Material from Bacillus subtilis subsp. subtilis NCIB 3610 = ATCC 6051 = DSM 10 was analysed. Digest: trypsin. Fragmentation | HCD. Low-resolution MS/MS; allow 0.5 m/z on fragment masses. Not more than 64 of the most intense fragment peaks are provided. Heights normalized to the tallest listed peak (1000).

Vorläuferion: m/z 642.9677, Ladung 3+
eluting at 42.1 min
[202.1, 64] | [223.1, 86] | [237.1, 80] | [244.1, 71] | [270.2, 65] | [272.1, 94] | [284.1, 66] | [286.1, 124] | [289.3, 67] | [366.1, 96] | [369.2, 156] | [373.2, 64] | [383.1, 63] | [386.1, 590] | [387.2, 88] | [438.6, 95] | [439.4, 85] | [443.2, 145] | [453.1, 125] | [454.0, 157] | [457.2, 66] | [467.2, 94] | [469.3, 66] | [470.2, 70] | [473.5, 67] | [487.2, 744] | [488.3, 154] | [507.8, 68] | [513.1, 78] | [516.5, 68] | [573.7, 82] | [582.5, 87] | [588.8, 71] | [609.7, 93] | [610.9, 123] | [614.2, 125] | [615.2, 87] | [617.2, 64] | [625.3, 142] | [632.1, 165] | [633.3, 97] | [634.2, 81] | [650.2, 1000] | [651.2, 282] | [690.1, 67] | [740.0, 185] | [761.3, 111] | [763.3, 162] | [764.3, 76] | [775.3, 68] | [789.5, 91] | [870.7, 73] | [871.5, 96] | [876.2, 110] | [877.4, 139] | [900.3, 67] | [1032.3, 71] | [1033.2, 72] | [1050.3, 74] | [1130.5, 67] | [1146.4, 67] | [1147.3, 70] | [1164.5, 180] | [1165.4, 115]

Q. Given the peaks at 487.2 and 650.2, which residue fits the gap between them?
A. The residue mass of tyrosine (Y) is 163.1, which matches the gap of 163.0.

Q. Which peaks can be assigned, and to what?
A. 386.1 -> y3+ +PNR, 487.2 -> y4+ +T, 244.1 -> y4++, 650.2 -> y5+ +Y, 763.3 -> y6+ +L, 877.4 -> y7+ +N, 467.2 -> b4+, 614.2 -> b5+ +F, 761.3 -> b6+ +F, 876.2 -> b7+ +D, 438.6 -> b7++, 1050.3 -> b9+ +SS, 1164.5 -> b10+ +N, 582.5 -> b10++, 272.1 -> y2-NH3+, 369.2 -> y3-NH3+, 470.2 -> y4-NH3+, 1032.3 -> b9-H2O+, 1146.4 -> b10-H2O+, 1147.3 -> b10-NH3+, 573.7 -> b10-H2O++, 387.2 -> y3+ isotope, 488.3 -> y4+ isotope, 651.2 -> y5+ isotope, 764.3 -> y6+ isotope, 1165.4 -> b10+ isotope

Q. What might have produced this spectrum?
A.
1. TPMHFFDSSNLYTPNR | 99%

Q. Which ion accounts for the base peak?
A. The signal at m/z 650.2 is annotated y5+: the last 5 residues (YTPNR), charge 1+.

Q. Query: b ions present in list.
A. b4, b5, b6, b7, b9 and b10.